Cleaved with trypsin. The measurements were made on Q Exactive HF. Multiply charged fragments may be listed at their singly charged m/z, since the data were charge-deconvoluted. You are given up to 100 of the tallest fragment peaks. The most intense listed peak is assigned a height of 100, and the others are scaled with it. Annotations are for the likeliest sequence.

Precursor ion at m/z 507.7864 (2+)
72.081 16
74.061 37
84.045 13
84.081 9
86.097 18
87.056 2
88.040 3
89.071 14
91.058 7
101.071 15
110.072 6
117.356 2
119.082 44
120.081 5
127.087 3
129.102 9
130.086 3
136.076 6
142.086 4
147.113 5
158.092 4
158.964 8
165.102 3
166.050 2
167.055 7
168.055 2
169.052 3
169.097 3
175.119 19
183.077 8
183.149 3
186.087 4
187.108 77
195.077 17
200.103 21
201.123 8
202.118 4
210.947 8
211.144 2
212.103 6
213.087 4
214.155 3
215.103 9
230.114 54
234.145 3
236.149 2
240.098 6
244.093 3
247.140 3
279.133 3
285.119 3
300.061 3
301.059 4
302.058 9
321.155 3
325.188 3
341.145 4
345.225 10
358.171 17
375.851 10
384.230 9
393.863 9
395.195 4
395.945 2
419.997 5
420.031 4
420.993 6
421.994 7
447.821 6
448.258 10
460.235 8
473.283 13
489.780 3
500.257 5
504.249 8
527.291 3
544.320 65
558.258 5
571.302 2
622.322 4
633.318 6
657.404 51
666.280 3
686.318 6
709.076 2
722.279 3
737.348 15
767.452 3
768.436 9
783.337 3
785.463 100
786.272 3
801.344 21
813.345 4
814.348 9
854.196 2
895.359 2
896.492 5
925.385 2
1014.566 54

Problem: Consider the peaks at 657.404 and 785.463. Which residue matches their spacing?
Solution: Delta = 128.059; match: glutamine (Q) (residue mass 128.059).

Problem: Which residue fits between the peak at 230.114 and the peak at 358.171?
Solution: That is a gap of 128.057, so it matches glutamine (Q) (residue mass 128.059).

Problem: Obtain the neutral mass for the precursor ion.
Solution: 1013.558 Da, which is the difference m/z − 1.00728 multiplied by 2.

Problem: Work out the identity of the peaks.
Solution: 175.119 [y1], 345.225 [y3], 473.283 [y4], 544.320 [y5], 657.404 [y6], 785.463 [y7], 230.114 [b2], 358.171 [b3], 158.092 [y1-NH3], 527.291 [y5-NH3], 768.436 [y7-NH3], 896.492 [y8-NH3], 212.103 [b2-H2O], 213.087 [b2-NH3], 341.145 [b3-NH3], 74.061 [a1], 202.118 [a2], 1014.566 [parent], 200.103 [internal AQ], 72.081 [immonium V], 84.045 [immonium Q-NH3], 86.097 [immonium L/I], 101.071 [immonium Q]

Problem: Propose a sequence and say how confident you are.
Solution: TQQIAQAVR (prob. 0.99)

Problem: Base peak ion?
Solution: Ion: y7. m/z: 785.463. Corresponds to the last 7 residues (QIAQAVR), charge 1+.

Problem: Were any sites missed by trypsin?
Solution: None.